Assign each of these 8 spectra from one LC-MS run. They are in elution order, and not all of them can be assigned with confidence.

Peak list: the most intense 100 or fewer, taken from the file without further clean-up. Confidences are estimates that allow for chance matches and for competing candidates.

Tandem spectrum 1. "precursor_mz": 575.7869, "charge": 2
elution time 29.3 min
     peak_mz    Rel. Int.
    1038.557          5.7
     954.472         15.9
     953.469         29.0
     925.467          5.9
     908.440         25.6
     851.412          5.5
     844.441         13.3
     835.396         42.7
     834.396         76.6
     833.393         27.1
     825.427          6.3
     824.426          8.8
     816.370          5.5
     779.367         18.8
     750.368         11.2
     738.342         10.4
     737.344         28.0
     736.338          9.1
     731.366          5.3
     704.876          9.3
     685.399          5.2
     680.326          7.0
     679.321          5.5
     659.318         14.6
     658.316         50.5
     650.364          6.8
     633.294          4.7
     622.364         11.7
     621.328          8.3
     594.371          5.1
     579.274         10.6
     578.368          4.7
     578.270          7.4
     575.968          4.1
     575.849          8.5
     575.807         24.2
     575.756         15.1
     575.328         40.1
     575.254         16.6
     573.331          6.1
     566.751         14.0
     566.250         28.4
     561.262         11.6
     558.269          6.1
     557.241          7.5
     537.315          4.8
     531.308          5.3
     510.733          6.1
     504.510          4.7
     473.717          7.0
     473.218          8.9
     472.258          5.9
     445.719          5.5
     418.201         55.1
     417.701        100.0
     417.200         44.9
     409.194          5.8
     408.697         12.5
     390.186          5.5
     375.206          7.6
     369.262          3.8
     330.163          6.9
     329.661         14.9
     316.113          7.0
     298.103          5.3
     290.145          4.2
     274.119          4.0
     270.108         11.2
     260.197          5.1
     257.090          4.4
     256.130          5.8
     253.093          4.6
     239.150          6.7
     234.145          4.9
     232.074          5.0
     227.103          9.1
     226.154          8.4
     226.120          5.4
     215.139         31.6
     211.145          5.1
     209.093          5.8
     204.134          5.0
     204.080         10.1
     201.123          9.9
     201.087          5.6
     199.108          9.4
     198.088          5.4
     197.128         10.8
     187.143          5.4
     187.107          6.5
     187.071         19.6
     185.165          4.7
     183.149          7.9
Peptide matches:
  EIGTEDM(+15.99)VIK [leaning, 75%]
Precursor neutral mass: 1149.559 Da
Matched peaks: 417.701: y7-NH3++, 834.396: y7-NH3, 418.201: y7-NH3++ 13C, 835.396: y7-NH3 13C, 215.139: a2, 908.440: y8, 844.441: y8-CH4SO, 750.368: y6, 621.328: y5, 851.412: y7, 445.719: y8-H2O++, 260.197: y2

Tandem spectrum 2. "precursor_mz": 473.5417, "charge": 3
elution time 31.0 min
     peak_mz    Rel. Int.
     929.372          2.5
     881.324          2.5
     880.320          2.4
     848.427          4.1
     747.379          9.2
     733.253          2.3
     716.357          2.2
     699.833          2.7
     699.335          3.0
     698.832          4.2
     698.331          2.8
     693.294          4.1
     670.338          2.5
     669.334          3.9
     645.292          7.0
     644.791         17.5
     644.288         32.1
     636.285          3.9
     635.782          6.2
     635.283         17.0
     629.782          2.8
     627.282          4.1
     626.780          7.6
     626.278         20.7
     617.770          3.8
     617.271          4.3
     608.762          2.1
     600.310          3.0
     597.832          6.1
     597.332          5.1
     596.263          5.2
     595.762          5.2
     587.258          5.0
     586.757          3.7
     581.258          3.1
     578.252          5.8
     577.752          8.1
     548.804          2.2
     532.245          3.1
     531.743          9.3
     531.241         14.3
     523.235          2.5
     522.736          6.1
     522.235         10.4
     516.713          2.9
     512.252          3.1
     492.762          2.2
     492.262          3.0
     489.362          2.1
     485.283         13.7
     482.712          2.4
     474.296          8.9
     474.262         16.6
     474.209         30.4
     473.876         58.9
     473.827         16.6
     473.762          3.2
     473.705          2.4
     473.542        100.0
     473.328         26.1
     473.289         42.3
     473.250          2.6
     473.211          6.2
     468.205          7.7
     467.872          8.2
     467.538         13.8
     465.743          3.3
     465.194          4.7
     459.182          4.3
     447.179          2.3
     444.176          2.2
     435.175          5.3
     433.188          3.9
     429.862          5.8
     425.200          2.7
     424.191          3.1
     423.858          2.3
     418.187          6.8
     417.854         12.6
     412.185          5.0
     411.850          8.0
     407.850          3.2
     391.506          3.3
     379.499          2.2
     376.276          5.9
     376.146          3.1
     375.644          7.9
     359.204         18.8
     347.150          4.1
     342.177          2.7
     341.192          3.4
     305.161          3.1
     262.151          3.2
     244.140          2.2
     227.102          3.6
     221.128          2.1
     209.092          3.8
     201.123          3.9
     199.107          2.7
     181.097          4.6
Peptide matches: no confident match
Precursor neutral mass: 1417.603 Da

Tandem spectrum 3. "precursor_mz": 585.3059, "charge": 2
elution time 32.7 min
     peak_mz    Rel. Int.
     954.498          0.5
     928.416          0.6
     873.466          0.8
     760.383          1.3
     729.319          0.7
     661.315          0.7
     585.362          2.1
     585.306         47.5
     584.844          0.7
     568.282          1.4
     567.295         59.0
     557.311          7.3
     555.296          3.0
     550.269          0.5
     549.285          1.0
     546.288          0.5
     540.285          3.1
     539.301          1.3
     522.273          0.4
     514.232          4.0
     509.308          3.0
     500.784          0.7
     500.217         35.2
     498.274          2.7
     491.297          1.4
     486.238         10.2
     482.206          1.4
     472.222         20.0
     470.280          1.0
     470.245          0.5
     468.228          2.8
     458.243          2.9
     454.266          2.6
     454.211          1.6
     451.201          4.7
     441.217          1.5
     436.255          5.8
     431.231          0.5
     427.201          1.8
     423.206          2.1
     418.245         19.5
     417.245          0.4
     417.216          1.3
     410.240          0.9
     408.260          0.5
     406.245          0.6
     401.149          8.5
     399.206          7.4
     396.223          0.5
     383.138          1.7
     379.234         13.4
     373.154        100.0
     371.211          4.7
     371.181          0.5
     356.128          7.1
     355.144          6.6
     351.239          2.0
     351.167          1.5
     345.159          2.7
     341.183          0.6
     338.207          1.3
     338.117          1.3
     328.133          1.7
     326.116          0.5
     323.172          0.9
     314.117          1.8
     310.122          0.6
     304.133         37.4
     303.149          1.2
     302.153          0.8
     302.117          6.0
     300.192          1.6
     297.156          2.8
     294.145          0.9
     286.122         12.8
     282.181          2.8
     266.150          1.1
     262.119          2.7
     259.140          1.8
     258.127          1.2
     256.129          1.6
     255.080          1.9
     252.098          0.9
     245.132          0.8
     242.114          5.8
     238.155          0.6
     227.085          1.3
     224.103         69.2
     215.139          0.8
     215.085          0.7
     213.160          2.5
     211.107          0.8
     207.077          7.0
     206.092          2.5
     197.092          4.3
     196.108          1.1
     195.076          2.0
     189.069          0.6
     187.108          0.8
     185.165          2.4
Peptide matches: unknown
Precursor neutral mass: 1168.597 Da

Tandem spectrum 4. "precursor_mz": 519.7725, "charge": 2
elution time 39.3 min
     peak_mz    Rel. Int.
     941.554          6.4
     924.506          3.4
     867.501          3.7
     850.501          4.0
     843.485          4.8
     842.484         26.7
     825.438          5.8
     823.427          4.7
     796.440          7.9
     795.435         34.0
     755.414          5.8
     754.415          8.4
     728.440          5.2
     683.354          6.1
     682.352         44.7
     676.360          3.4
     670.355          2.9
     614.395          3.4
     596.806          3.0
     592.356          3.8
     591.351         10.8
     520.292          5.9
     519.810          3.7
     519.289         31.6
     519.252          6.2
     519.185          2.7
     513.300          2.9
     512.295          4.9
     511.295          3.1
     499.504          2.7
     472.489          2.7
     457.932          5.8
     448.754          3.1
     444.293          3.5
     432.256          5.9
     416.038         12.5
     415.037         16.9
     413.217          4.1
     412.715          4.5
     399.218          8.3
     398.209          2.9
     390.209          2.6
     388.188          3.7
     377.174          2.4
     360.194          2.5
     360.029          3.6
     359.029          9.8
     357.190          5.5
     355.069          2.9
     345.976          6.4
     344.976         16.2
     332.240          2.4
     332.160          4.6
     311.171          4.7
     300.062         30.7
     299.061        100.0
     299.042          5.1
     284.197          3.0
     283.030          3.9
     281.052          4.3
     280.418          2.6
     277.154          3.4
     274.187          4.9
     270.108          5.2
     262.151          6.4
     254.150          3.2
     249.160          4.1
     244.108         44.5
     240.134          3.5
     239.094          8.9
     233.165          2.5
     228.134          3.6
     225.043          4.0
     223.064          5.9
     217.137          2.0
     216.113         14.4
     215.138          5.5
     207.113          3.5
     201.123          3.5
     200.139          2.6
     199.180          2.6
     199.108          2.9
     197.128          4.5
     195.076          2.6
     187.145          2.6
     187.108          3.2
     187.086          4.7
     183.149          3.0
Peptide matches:
  GWLYSSLGR [doubtful, 25%]
Precursor neutral mass: 1037.530 Da
Matched peaks: 682.352: y6, 244.108: b2, 795.435: y7, 216.113: a2, 796.440: y7 13C, 683.354: y6 13C, 432.256: y4, 357.190: b3

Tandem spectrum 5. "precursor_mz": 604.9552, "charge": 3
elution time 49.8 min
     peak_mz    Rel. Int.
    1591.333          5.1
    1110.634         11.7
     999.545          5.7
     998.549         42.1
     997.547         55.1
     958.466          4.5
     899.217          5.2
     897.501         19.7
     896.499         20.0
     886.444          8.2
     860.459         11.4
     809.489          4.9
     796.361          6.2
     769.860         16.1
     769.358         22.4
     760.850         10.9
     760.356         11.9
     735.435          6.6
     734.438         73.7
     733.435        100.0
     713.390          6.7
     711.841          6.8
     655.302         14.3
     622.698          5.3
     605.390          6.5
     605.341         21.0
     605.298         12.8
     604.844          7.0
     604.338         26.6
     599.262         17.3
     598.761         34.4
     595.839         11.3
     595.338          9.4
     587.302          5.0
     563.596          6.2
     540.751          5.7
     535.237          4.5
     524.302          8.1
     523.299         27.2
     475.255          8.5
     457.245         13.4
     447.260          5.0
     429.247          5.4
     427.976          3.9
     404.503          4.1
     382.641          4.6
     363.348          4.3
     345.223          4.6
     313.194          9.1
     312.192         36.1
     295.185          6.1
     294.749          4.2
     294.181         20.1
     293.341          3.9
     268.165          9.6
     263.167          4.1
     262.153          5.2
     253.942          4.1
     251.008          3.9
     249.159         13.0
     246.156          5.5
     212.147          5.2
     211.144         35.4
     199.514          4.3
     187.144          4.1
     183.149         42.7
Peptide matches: no peptide assigned
Precursor neutral mass: 1811.844 Da

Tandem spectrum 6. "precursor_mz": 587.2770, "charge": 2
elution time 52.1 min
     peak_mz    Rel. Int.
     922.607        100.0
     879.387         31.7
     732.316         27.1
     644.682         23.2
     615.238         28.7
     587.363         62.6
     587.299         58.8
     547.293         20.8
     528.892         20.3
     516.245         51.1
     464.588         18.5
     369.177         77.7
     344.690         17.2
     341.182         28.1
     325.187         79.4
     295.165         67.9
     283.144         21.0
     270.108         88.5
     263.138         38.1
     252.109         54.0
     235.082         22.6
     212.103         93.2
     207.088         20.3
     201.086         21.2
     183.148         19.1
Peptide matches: unassigned
Precursor neutral mass: 1172.539 Da

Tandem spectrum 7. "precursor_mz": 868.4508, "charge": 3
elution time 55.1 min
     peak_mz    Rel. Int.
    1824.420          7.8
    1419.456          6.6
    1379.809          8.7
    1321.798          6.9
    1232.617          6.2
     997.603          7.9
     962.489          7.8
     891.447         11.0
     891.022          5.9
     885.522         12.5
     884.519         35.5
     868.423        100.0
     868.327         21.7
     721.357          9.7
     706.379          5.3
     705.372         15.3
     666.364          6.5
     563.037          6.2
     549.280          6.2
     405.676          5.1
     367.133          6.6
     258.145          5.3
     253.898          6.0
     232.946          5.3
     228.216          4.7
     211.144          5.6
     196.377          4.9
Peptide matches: no reliable match
Precursor neutral mass: 2602.331 Da

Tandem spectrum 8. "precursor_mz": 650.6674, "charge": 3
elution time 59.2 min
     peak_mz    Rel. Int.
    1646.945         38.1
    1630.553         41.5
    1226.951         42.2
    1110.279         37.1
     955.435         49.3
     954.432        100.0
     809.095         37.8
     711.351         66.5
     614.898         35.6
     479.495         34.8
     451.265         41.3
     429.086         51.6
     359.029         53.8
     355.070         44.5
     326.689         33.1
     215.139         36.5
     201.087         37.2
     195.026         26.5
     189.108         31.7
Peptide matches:
  IEELVAEIVNEMEYLR [tentative, 60%]
Precursor neutral mass: 1948.980 Da
Matched peaks: 954.432: y7, 711.351: y5, 955.435: y7 13C, 451.265: y3, 215.139: a2

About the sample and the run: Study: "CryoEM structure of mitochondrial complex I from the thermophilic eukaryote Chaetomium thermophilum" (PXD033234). Sampled organism(s): Thermochaetoides thermophila. Enzyme used for proteolysis: trypsin. Note that the data were acquired on Orbitrap Fusion Lumos with HCD fragmentation.